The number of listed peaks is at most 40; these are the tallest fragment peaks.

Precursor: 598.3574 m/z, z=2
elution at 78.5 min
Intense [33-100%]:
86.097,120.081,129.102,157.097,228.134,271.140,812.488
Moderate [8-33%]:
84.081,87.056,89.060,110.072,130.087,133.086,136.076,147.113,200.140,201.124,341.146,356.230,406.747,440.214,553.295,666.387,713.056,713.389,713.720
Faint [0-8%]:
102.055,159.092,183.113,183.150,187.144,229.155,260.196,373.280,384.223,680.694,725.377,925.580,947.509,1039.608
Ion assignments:
147.11 → y1 +K
260.20 → y2 +L
373.28 → y3 +L
812.49 → y7
406.75 → y7^2
1039.61 → y9 +NI
157.10 → b1 +(carb)-I
271.14 → b2 +N
384.22 → b3 +I
130.09 → y1-NH3
129.10 → a1
356.23 → a3
200.14 → internal-NI-CO
228.13 → internal-NI
341.15 → internal-PNE
440.21 → internal-PNEV
553.30 → internal-PNEVL
84.08 → imm. K-NH3
86.10 → imm. L/I
87.06 → imm. N
102.06 → imm. E
Candidates:
  (carb)-INIPNEVLLK, probability 99%
Mods: carbamylation on the N-terminus | Formula: C54H94N14O16 | Error: +2.5 ppm | Matched intensity: 71% | Source protein: Zinc finger protein 518A (ZNF518A, Q6AHZ1) | Position in protein: 55-64 | Protein's organism: Homo sapiens | Observed mass: 1194.700 Da | Residues the ladder does not order: P4-V7

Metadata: In terms of species, the sample is from Homo sapiens. The proteins had been digested by trypsin. Method used for fragmentation: HCD.